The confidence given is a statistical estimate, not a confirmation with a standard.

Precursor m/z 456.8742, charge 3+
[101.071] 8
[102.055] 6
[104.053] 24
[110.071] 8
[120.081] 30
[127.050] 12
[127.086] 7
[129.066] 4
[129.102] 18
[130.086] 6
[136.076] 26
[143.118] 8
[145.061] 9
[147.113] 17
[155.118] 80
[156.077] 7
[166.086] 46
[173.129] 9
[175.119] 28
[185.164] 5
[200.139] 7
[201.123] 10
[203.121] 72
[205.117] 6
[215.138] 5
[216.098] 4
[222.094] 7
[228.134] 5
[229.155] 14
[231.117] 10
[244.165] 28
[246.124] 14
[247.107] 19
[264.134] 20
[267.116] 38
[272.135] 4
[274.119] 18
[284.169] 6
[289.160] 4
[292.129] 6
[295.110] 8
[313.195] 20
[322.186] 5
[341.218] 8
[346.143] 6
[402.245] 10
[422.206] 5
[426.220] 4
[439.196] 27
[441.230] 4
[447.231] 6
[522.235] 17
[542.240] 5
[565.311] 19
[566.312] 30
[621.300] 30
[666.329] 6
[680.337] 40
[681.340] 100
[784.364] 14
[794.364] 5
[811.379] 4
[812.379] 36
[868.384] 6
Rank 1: GDLSGAEEYYHK - probable
Modified residues: none
Chemical formula: C60H85N15O22
Monoisotopic mass: 1367.5994 Da
Mass error: +1.0 ppm
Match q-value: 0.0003
Observed mass: 1367.601 Da
Residues whose order the peaks leave open: G1-L3, S4-A6, E7-Y9
Peak labels:
[101.071] 8 = unknown
[102.055] 6 = immonium E
[104.053] 24 = unknown
[110.071] 8 = immonium H
[120.081] 30 = unknown
[127.050] 12 = unknown
[127.086] 7 = unknown
[129.066] 4 = unknown
[129.102] 18 = y1-H2O
[130.086] 6 = y1-NH3
[136.076] 26 = immonium Y
[143.118] 8 = unknown
[145.061] 9 = a2
[147.113] 17 = y1
[155.118] 80 = unknown
[156.077] 7 = unknown
[166.086] 46 = unknown
[173.129] 9 = unknown
[175.119] 28 = unknown
[185.164] 5 = unknown
[200.139] 7 = unknown
[201.123] 10 = unknown
[203.121] 72 = unknown
[205.117] 6 = unknown
[215.138] 5 = unknown
[216.098] 4 = unknown
[222.094] 7 = unknown
[228.134] 5 = unknown
[229.155] 14 = unknown
[231.117] 10 = unknown
[244.165] 28 = unknown
[246.124] 14 = unknown
[247.107] 19 = unknown
[264.134] 20 = unknown
[267.116] 38 = unknown
[272.135] 4 = unknown
[274.119] 18 = unknown
[284.169] 6 = y2
[289.160] 4 = unknown
[292.129] 6 = unknown
[295.110] 8 = unknown
[313.195] 20 = unknown
[322.186] 5 = unknown
[341.218] 8 = unknown
[346.143] 6 = unknown
[402.245] 10 = unknown
[422.206] 5 = unknown
[426.220] 4 = unknown
[439.196] 27 = unknown
[441.230] 4 = unknown
[447.231] 6 = y3
[522.235] 17 = unknown
[542.240] 5 = y9(2+)
[565.311] 19 = unknown
[566.312] 30 = unknown
[621.300] 30 = unknown
[666.329] 6 = unknown
[680.337] 40 = unknown
[681.340] 100 = unknown
[784.364] 14 = unknown
[794.364] 5 = unknown
[811.379] 4 = unknown
[812.379] 36 = unknown
[868.384] 6 = y6

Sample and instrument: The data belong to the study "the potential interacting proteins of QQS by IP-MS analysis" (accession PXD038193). The analysed material came from Arabidopsis thaliana. Conditions of this sample: material: anthers; time: flower stage 12-15; genotype: QQS overexpression (35S:QQS-Flag); extract: anti-FLAG immunoprecipitation. Proteins were digested with trypsin. Spectra from LTQ, fragmentation method HCD.